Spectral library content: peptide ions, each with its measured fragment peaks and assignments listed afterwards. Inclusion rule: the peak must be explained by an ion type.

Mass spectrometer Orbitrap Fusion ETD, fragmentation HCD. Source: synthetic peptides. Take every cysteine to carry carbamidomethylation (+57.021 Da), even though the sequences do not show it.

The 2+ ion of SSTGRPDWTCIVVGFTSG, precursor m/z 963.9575
120.080 : 33 [imm F]
163.071 : 9 [y2]
189.086 : 11 [int. ST]
205.096 : 9 [int. GF]
249.123 : 12 [int. FT]
264.119 : 31 [y3]
306.143 : 36 [int. GFT]
375.166 : 38 [int. TCI]
450.198 : 27 [y5-H2O]
474.237 : 9 [int. TCIV]
489.242 : 11 [b5]
565.736 : 11 [b10-H2O^2]
567.275 : 16 [y6]
574.742 : 45 [b10^2]
631.285 : 72 [b11^2]
671.815 : 12 [b12-H2O^2]
680.818 : 97 [b12^2]
701.317 : 15 [b7]
954.949 : 59 [parent-H2O^2]
988.438 : 13 [b9]
1148.479 : 34 [b10]
1233.578 : 12 [a11]
1261.569 : 62 [b11]
1360.627 : 100 [b12]
1431.703 : 15 [a13]
1432.687 : 12 [a13 isotope]
1459.696 : 98 [b13]
1516.718 : 31 [b14]
Assignment confidence: high, 99%

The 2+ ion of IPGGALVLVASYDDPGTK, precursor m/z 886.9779
129.102 : 5 [y1-H2O]
147.113 : 3 [y1]
155.082 : 1 [int. PG]
183.149 : 7 [a2]
211.143 : 5 [b2]
212.103 : 5 [int. PGG]
213.159 : 2 [int. LV]
248.162 : 2 [y2]
256.129 : 3 [int. PGT]
283.140 : 18 [int. PGGA]
368.230 : 9 [a5]
384.223 : 3 [y4-H2O]
396.224 : 37 [b5]
402.235 : 100 [y4]
481.313 : 7 [a6]
495.293 : 32 [int. PGGALV]
509.309 : 15 [b6]
517.263 : 8 [y5]
580.384 : 8 [a7]
608.377 : 34 [b7]
632.287 : 4 [y6]
721.467 : 10 [b8]
722.459 : 2 [b8 isotope]
795.348 : 5 [y7]
820.531 : 7 [b9]
830.437 : 20 [y17^2]
877.967 : 5 [parent-H2O^2]
878.458 : 5 [parent-NH3^2]
882.382 : 17 [y8]
891.564 : 2 [b10]
953.423 : 34 [y9]
1052.487 : 26 [y10]
1165.572 : 33 [y11]
1264.649 : 20 [y12]
1371.722 : 6 [b14]
1377.704 : 9 [y13]
1562.818 : 5 [y16]
Assignment confidence: high, 99%

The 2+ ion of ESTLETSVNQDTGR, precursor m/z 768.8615
102.054 : 6 [a1]
159.075 : 6 [int. TG]
175.119 : 8 [y1]
189.086 : 5 [a2]
197.128 : 5 [int. TL-H2O]
199.072 : 8 [b2-H2O]
215.139 : 7 [int. TL]
300.119 : 35 [b3-H2O]
318.127 : 15 [b3]
333.190 : 8 [y3]
395.196 : 5 [y7^2]
413.204 : 22 [b4-H2O]
448.214 : 7 [y4]
576.269 : 7 [y5]
690.318 : 51 [y6]
759.862 : 41 [parent-H2O^2]
789.388 : 20 [y7]
876.417 : 50 [y8]
977.466 : 100 [y9]
1088.504 : 9 [y10-H2O]
1106.509 : 79 [y10]
1219.589 : 18 [y11]
Assignment confidence: high, 99%

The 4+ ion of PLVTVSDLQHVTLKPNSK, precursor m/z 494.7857
101.071 : 7 [imm Q]
110.071 : 23 [imm H]
129.102 : 31 [y1-H2O]
147.113 : 10 [y1]
173.128 : 59 [int. VT-CO]
183.113 : 8 [int. VT-H2O]
183.149 : 97 [a2]
185.165 : 25 [int. LV-CO]
201.123 : 36 [int. VT]
211.144 : 72 [b2]
213.159 : 13 [int. LV]
223.124 : 11 [y4^2]
234.145 : 8 [y2]
310.212 : 23 [b3]
393.252 : 16 [b4-H2O]
411.260 : 26 [b4]
422.250 : 10 [y11^3]
445.241 : 68 [y4]
489.602 : 7 [y13^3]
492.319 : 9 [b5-H2O]
512.302 : 29 [y9^2]
522.627 : 7 [y14^3]
567.329 : 12 [y10-H2O^2]
567.819 : 22 [y10-NH3^2]
573.340 : 13 [y5]
576.330 : 9 [y10^2]
632.872 : 20 [y11^2]
686.422 : 8 [y6]
690.387 : 29 [y12^2]
712.389 : 13 [b7]
724.894 : 11 [y13-H2O^2]
725.398 : 19 [y13-H2O^2 isotope]
733.902 : 100 [y13^2]
774.927 : 8 [y14-NH3^2]
783.435 : 52 [y14^2]
787.467 : 27 [y7]
833.959 : 48 [y15^2]
886.538 : 14 [y8]
1023.596 : 11 [y9]
Assignment confidence: high, 99%

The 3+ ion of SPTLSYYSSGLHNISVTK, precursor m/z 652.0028
110.071 : 20 [imm H]
129.102 : 19 [y1-H2O]
130.087 : 7 [y1-NH3]
136.076 : 24 [imm Y]
147.113 : 28 [y1]
157.097 : 37 [a2]
171.113 : 7 [int. GL]
185.092 : 30 [b2]
187.144 : 20 [int. TL-CO]
199.108 : 8 [int. PT]
201.124 : 11 [int. LS]
215.139 : 10 [int. TL]
223.107 : 7 [int. SY-CO]
248.160 : 25 [y2]
251.103 : 7 [int. SY]
268.131 : 19 [b3-H2O]
286.141 : 26 [b3]
315.168 : 6 [int. NIS]
399.734 : 7 [y7^2]
571.815 : 19 [y11^2]
622.995 : 30 [y17^3]
646.335 : 27 [parent-NH3^3]
661.386 : 9 [y6]
734.880 : 27 [y13^2]
735.380 : 27 [y13^2 isotope]
778.394 : 100 [y14^2]
798.443 : 10 [y7]
834.927 : 32 [y15^2]
885.463 : 25 [y16^2]
968.558 : 7 [y9]
1055.576 : 16 [y10]
1142.613 : 24 [y11]
Assignment confidence: high, 99%